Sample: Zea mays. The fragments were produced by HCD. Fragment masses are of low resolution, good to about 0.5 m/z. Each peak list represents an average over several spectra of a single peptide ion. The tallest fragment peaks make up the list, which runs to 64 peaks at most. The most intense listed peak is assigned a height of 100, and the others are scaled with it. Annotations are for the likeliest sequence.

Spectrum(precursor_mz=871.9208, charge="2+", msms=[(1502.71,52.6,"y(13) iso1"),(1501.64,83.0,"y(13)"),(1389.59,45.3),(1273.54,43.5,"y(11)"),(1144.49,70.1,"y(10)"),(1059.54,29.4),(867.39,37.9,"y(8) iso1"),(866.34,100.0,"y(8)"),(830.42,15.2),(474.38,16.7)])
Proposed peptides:
1) LQIDEDYSTATPPHR, 0.90
Mods: none; Chemical formula: C75H115N21O27; Order not fixed by the main ion series: L1-Q2, I3-D4, D6-Y7, S8-R15